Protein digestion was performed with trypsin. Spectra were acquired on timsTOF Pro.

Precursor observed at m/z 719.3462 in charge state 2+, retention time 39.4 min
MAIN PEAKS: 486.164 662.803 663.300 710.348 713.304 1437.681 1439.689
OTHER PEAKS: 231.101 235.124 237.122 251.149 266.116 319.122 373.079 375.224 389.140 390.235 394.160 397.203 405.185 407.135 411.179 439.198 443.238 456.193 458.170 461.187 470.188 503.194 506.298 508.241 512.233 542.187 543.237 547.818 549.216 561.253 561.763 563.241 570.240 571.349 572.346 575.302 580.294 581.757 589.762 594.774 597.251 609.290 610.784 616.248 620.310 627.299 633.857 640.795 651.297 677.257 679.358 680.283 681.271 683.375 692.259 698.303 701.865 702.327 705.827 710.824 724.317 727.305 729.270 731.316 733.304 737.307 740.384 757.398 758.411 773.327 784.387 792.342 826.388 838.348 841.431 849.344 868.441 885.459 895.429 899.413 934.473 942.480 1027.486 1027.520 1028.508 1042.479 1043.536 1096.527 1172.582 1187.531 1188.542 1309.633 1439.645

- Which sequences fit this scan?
  1. LHC(cam)WTLTEYSK - 99%

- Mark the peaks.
  251.149 b2 | 397.203 y3 | 411.179 b3 | 508.241 y4-H2O | 512.233 b8-H2O++ | 597.251 b4 | 609.290 y5-H2O | 627.299 y5 | 662.803 y10++ | 663.300 y10++ isotope | 680.283 b5-H2O | 698.303 b5 | 710.348 prec-H2O++ | 710.824 prec-NH3++ | 740.384 y6 | 841.431 y7 | 1027.520 y8 | 1187.531 y9 | 1188.542 y9 isotope | 1437.681 prec
Probably co-isolated: TYETGQGEPDLVK (2+, m/z 718.85): 394.160 b3 | 737.307 b7 | 885.459 y8 | 942.480 y9 | 1043.536 y10